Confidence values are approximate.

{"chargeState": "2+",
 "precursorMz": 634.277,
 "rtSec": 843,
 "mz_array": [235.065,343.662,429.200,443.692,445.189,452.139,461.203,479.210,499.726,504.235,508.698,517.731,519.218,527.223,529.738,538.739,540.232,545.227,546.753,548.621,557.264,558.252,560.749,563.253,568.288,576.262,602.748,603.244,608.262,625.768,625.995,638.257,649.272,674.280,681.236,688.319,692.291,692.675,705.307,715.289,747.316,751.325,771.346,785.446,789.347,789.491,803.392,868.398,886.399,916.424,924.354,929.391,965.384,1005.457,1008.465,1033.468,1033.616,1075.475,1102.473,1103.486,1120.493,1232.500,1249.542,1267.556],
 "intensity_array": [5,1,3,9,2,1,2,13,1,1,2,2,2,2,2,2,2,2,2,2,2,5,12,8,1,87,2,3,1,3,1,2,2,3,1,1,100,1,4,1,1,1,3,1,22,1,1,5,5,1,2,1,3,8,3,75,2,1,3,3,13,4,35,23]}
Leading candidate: KMDSTEPPFSE (almost certain)
Chemical formula: C54H82N12O21S | Intensity explained: 75% | Backbone bonds with an ion: 6 of 10 | Source protein: Elongation factor 1-alpha (eef-1A.1, P53013) | Protein positions: 154-164 | Precursor neutral mass: 1266.539 Da | Specificity: one end was not made by the enzyme | Order not shown by the fragments: K1-T5
Peaks accounted for:
- y4, 479.210
- y5, 576.262
- y6, 705.307
- b5, 563.253
- b6, 692.291
- b7, 789.347
- b8, 886.399
- b9, 1033.468
- b10, 1120.493
- b10++, 560.749
- y4-H2O, 461.203
- y5-H2O, 558.252
- b6-H2O, 674.280
- b7-H2O, 771.346
- b8-H2O, 868.398
- b10-H2O, 1102.473
- b10-NH3, 1103.486
- precursor-NH3++, 625.768
- precursor, 1267.556

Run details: The analysed material came from Caenorhabditis elegans. The study tests whether the C. elegans METTL13 ortholog METL-13 methylates elongation factor EEF-1A at the N-terminal G2 and at K55, as the human enzyme does. EEF-1A was enriched from wild-type and metl-13(tm6870) mutant worm extracts, and its methylation was measured by LC-MS/MS. Mixed-stage worm extracts; EEF-1A enriched on strong cation exchange spin columns, gel band (~50 kDa) excised, in-gel chymotrypsin or Glu-C digestion, C18 desalting; nanoLC-MS/MS on Q Exactive or timsTOF Pro. The enzyme used for digestion was Glu-C.